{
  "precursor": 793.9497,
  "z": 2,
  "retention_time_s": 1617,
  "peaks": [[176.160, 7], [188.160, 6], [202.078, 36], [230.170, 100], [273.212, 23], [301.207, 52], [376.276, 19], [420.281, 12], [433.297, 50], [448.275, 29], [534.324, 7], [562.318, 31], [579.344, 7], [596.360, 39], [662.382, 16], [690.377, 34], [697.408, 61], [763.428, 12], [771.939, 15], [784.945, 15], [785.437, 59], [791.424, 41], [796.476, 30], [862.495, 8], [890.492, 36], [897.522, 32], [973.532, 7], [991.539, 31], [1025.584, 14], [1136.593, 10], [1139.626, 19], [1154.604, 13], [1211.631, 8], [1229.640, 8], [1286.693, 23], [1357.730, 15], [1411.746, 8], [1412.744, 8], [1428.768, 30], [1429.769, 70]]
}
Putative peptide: [TMT6plex]-AFNQTVTYGK[TMT6plex] - almost certain
Modifications: a TMT 6/10/11-plex tag on the N-terminus and a TMT 6/10/11-plex tag on K10
Mass error: -1.3 ppm
Share of listed intensity explained: 80%
Bond coverage: 9 of 9
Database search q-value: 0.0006
Protein: DNA polymerase III subunit delta (holA, A0AAD0YT22)
Location: 48-57
Precursor neutral mass: 1585.885 Da
Matched peaks: intact tag 230.170 | a(1) 273.212 | b(1) 301.207 | y(1) 376.276 | a(2) 420.281 | y(2) 433.297 | b(2) 448.275 | a(3) 534.324 | b(3) 562.318 | y(3) 596.360 | a(4) 662.382 | b(4) 690.377 | y(4) 697.408 | a(5) 763.428 | prec-H2O^2 784.945 | prec-NH3^2 785.437 | b(5) 791.424 | y(5) 796.476 | a(6) 862.495 | b(6) 890.492 | y(6) 897.522 | b(7)-H2O 973.532 | b(7) 991.539 | y(7) 1025.584 | b(8)-H2O 1136.593 | y(8) 1139.626 | b(8) 1154.604 | b(9) 1211.631 | y(9) 1286.693

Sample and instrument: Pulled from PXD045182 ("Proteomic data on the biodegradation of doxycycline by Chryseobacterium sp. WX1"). The biological material was derived from Chryseobacterium sp. P567. Sample details: strain: WX1; material: cells; time: 24 h; medium: doxycycline degradation medium. Digestion of the proteins employed trypsin. For these measurements the instrument was Orbitrap Exploris 480 and fragmentation was done by HCD.